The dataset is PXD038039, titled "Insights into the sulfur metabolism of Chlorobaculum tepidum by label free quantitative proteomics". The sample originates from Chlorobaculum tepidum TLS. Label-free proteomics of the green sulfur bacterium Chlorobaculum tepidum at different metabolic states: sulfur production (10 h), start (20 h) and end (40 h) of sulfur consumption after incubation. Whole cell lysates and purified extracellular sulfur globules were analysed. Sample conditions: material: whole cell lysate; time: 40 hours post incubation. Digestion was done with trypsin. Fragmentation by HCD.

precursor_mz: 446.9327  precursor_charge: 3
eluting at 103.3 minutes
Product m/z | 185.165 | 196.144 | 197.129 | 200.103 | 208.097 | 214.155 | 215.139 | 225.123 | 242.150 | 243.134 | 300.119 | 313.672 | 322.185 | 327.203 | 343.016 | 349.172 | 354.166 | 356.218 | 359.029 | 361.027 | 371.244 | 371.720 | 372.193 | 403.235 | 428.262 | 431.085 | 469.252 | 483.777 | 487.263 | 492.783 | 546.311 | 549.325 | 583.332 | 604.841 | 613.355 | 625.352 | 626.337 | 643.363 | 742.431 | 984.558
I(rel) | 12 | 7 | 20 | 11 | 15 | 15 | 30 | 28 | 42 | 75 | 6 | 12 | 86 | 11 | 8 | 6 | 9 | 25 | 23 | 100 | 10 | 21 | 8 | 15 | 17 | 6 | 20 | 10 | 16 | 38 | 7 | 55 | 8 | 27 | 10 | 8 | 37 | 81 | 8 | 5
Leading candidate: LQIELVPASGRR
Match confidence: near certain, 99%
Modifications: none
Calculated mass: 1337.7779 Da
Error: -1.2 ppm
Explained intensity: 71%
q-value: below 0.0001
Source protein: P840 reaction center 17 kDa protein (pscD, Q8KEP5)
Position in protein: 47-58
Species: Chlorobaculum tepidum
Neutral mass: 1337.776 Da
Residues the ladder does not order: A8-R12
Annotation: {"197.129": "int(VP)", "214.155": "a2", "215.139": "int(IE-CO)", "225.123": "b2-NH3", "242.150": "b2", "243.134": "int(IE)", "313.672": "y6-NH3++", "322.185": "y6++", "356.218": "int(IEL)", "371.720": "y7++", "428.262": "y8++", "469.252": "int(PASGR)", "483.777": "y9-H2O++", "492.783": "y9++", "546.311": "y5", "549.325": "y10++", "604.841": "y11-NH3++", "613.355": "y11++", "625.352": "y6-H2O", "626.337": "y6-NH3", "643.363": "y6", "742.431": "y7", "984.558": "y9"}